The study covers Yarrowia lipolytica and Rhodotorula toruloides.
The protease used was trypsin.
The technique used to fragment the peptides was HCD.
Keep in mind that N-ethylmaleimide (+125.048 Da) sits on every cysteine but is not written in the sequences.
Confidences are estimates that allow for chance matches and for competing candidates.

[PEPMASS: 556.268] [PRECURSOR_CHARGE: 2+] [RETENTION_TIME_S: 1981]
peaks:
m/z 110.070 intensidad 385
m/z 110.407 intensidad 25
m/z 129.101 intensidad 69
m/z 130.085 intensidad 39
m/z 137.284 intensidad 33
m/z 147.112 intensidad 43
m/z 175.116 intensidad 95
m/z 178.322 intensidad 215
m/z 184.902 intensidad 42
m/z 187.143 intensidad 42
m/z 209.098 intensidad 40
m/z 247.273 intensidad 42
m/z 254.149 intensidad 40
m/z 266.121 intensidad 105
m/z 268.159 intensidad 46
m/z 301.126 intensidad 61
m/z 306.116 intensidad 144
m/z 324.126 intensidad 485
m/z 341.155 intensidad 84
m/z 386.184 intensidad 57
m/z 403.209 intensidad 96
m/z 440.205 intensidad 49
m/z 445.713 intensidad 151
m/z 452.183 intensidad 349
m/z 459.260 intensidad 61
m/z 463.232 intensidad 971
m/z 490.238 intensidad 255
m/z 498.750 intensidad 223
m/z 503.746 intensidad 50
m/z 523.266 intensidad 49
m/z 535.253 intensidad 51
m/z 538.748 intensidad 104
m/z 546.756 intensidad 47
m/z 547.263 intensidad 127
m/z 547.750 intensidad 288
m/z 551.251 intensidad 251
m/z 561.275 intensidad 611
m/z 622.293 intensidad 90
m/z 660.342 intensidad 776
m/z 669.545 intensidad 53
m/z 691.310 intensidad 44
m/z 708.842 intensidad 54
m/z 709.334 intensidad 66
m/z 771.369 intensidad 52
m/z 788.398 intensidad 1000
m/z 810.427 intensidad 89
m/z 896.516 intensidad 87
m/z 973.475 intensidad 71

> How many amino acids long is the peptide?
Its length is 10 residues.

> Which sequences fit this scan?
DAHQVASPMR
ID confidence: 0.99

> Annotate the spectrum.
y7 = 788.398, y8^2 = 463.232, y6 = 660.342, y5 = 561.275, b3 = 324.126, H immonium = 110.070, b4 = 452.183, precursor-NH3^2 = 547.750, y4 = 490.238, b5 = 551.251, y9^2 = 498.750, b3-H2O = 306.116, precursor-H2O^2 = 547.263, internal HQ = 266.121, y3 = 403.209, y1 = 175.116, b6 = 622.293, y3-NH3 = 386.184, y7-NH3 = 771.369, b7-H2O = 691.310